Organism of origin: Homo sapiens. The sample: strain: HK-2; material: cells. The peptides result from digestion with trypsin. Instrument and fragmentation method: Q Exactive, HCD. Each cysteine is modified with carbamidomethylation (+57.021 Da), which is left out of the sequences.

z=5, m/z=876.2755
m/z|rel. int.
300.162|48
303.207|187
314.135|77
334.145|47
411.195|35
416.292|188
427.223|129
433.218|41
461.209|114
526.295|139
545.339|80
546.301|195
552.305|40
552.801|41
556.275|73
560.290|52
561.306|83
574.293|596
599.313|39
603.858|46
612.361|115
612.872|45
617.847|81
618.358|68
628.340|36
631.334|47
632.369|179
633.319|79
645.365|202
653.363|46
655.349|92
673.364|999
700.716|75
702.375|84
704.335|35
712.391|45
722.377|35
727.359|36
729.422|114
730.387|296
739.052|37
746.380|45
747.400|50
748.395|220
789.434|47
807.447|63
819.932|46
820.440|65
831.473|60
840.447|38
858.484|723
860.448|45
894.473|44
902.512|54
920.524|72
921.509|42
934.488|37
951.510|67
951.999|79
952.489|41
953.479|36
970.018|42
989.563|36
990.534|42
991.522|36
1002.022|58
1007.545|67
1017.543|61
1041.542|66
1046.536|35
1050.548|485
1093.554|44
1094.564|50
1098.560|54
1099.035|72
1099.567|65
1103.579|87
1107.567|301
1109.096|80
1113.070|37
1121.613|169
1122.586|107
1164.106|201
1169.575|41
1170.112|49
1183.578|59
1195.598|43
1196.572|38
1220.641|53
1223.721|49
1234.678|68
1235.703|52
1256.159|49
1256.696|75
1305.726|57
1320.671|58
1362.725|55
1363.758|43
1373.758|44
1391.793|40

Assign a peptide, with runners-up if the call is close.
{"LNLIHSEISNLAGFEVEAIINPTNADIDLKDDLGNTLEKK": "confident"}

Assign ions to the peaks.
552.31 (b10-H2O(2+)), 561.31 (b10(2+)), 617.85 (b11(2+)), 653.36 (b12(2+)), 673.36 (b13-NH3(2+)), 789.43 (y7), 807.45 (b7), 819.93 (b15(2+)), 820.44 (b15(2+) 13C), 860.45 (b16-H2O(2+)), 894.47 (y16(2+)), 902.51 (b8-H2O), 920.52 (b8), 951.51 (y17(2+)), 990.53 (b9-NH3), 1002.02 (y18(2+)), 1007.55 (b9), 1017.54 (y9), 1041.54 (y19-H2O(2+)), 1050.55 (y19(2+)), 1098.56 (y20-H2O(2+)), 1099.04 (y20-NH3(2+)), 1103.58 (b10-H2O), 1107.57 (y20(2+)), 1121.61 (b10), 1164.11 (y21(2+)), 1220.64 (y22(2+)), 1234.68 (b11), 1256.16 (y23(2+)), 1305.73 (b12), 1320.67 (y24(2+)), 1362.73 (b13), 1373.76 (y12)

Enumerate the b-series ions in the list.
b7, b8, b9, b10, b11, b12, b13 and b15.